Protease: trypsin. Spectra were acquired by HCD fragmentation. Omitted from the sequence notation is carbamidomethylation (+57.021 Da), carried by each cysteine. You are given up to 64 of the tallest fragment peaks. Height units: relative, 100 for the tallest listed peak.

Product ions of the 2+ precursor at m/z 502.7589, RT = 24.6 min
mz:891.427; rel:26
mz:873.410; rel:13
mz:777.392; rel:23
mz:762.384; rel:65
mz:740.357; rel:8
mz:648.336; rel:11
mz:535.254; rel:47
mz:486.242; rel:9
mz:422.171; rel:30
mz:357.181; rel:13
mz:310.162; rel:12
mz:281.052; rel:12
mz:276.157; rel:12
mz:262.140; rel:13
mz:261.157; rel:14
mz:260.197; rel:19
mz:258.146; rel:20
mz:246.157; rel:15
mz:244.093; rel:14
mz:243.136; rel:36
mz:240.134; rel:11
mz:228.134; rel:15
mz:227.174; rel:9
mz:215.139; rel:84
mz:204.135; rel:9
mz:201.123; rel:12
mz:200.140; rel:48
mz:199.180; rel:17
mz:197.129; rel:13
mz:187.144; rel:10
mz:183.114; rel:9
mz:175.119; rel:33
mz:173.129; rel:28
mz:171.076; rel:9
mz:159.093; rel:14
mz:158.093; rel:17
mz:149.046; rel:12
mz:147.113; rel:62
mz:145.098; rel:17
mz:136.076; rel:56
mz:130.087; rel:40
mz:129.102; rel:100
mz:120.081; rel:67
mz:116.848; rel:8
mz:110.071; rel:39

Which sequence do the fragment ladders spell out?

Charge 2+ and m/z 502.7589 put the neutral mass of the precursor at 1003.503 Da.

y series, reading in from the C-terminus, initial value water plus a proton (19.018):
y1 147.113: +128.095 = K
y2 262.140: +115.027 = D
y3 422.171: +160.031 = C(+57.02)
y4 535.254: +113.083 = L/I
y5 648.336: +113.082 = L/I
y6 762.384: +114.048 = N
y7 891.427: +129.043 = E
How far from the last y ion to MH+? 113.08 = L/I

b series, N-terminal residue first, counted from a proton (1.007):
b2 243.136: +242.129 = tentatively E + L/I, or K + N, order unknown
b3 357.181: +114.045 = N

The peptide that matches is LENILCDK, with a calculated mass of 1003.501 Da. The ladders do not distinguish L from I.

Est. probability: 99%
Interpreted peaks:
ion	m/z
y(1)-H2O	129.102
a(2)	215.139
y(6)	762.384
y(1)	147.113
y(4)	535.254
y(1)-NH3	130.087
b(2)	243.136
y(3)	422.171
y(7)	891.427
y(7)-H2O	873.410
y(2)	262.140
b(3)	357.181
y(5)	648.336